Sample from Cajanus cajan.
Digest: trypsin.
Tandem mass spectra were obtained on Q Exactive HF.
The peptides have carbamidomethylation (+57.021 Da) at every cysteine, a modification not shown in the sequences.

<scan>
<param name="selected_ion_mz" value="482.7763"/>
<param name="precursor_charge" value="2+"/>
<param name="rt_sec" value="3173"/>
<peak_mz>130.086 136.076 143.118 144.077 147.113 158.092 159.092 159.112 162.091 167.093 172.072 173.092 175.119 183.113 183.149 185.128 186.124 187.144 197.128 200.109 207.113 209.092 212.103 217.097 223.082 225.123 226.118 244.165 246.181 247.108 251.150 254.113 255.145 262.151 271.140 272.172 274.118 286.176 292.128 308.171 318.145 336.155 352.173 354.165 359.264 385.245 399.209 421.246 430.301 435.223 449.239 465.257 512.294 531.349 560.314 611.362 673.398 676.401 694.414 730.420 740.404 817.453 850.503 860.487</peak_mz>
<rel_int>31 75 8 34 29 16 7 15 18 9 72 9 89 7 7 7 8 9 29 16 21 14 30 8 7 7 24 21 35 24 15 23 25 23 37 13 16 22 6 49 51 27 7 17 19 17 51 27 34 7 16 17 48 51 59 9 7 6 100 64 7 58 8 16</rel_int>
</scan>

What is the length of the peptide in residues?
Residue count: 9.

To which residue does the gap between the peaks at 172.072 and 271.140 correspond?
For a gap of 99.068, the match is valine (V), with residue mass 99.068.

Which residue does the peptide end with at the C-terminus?
Lysine (K).

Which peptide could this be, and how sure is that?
{"NGVYTALVK": 0.99}

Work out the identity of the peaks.
694.414 y6
136.076 imm Y
172.072 b2
318.145 int. YTA-H2O
531.349 y5
271.140 b3
246.181 y2
430.301 y4
144.077 a2
130.086 y1-NH3
147.113 y1
336.155 int. YTA
254.113 b3-NH3
286.176 int. TAL
359.264 y3
385.245 int. TALV
449.239 int. YTAL
850.503 y8
435.223 int. VYTA
676.401 y6-H2O